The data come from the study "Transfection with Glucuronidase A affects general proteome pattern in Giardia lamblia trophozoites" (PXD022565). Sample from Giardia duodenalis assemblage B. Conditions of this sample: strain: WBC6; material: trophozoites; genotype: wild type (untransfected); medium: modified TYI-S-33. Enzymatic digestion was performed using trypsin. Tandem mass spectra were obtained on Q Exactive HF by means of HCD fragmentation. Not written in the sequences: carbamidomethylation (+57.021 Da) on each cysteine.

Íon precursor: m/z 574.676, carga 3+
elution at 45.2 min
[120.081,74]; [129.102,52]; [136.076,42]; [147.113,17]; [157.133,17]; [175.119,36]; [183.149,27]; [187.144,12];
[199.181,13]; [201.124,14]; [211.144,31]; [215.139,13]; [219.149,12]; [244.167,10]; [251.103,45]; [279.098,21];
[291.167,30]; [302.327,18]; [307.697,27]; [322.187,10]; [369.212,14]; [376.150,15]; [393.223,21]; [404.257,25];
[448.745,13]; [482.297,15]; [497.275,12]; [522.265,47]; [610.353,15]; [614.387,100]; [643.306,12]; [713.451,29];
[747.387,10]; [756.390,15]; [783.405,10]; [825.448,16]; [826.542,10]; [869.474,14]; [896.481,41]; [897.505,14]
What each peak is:
y1 +K 147.11
y3 +SG 291.17
y6 +PII 614.39
y6^2+ 307.70
y7 +V 713.45
y8 +I 826.54
b2 +IP 211.14
b4 +SA 369.21
b5 +I 482.30
b6 +Q 610.35
b8 +SQ 825.45
b9 +A 896.48
y1-H2O 129.10
a2 183.15
int IS 201.12
int PSAIQ 497.28
Peptide call: IPSAIQSQAIVPIISGK 99%
Mods: none; Molecular formula: C78H136N20O23; Monoisotopic mass: 1721.0087 Da; Cleavages seen: 10 of 16; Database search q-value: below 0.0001